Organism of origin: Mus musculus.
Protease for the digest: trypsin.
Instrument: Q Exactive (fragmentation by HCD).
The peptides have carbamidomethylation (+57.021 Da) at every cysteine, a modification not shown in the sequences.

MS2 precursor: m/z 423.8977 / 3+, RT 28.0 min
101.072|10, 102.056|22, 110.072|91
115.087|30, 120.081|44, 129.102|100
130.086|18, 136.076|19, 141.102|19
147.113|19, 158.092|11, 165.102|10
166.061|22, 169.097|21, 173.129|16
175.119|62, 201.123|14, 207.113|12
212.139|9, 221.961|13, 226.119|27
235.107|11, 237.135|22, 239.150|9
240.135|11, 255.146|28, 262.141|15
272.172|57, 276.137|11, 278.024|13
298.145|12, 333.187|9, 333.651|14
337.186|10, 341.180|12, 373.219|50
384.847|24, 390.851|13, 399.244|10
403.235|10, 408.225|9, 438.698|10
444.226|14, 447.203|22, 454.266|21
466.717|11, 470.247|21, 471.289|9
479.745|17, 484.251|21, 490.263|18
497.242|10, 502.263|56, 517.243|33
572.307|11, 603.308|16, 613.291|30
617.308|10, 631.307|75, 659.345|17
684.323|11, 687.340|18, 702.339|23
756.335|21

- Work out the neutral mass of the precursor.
  The neutral mass is 1268.671 Da, from (m/z − 1.00728) × 3.

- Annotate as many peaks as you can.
  101.072 a1, 102.056 imm E, 158.092 y1-NH3, 175.119 y1, 239.150 b2-H2O, 240.135 b2-NH3, 255.146 y2-NH3, 272.172 y2, 373.219 y3, 454.266 b4-NH3, 471.289 b4, 484.251 y4-H2O, 502.263 y4, 613.291 y5-H2O, 631.307 y5, 684.323 y6-H2O, 702.339 y6

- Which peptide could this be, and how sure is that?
  QKITPAEETPR [almost certain]

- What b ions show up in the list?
  b4.